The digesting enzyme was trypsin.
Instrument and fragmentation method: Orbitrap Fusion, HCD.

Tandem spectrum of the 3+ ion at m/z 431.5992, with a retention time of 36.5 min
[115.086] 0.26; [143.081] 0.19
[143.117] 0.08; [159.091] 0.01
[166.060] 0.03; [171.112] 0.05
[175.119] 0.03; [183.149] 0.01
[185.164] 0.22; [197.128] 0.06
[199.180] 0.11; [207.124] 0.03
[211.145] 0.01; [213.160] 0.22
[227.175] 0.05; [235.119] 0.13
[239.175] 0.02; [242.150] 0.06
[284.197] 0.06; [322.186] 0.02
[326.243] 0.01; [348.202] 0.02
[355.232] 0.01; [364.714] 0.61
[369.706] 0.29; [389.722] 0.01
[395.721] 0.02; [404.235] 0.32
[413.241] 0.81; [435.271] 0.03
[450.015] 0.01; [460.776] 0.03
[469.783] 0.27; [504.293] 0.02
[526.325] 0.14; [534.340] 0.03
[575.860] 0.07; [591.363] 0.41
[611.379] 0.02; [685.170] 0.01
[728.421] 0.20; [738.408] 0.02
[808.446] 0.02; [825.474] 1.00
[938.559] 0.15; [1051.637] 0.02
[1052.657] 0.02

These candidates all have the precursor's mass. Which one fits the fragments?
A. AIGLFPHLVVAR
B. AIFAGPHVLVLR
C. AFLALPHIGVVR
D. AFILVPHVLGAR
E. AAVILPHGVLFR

Candidate E: AAVILPHGVLFR. For the b and y ions, the match counts are 8 for A, 2 for B, 3 for C, 2 for D and 18 for E.

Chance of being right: 99%
Identified fragments: y1 at 175.119 | y2 at 322.186 | y3 at 435.271 | y4 at 534.340 | y5 at 591.363 | y6 at 728.421 | y6++ at 364.714 | y7 at 825.474 | y7++ at 413.241 | y8 at 938.559 | y8++ at 469.783 | y9 at 1051.637 | y9++ at 526.325 | y10++ at 575.860 | y11++ at 611.379 | b2 at 143.081 | b3 at 242.150 | b4 at 355.232 | y7-NH3 at 808.446 | a2 at 115.086 | internal AV-CO at 143.117 | internal AV at 171.112 | internal LP-CO at 183.149 | internal VI-CO at 185.164 | internal IL-CO at 199.180 | internal PH-CO at 207.124 | internal LP at 211.145 | internal VI at 213.160 | internal IL at 227.175 | internal PH at 235.119 | internal AVI at 284.197 | internal VIL at 326.243 | internal LPH at 348.202 | internal PHGVL at 504.293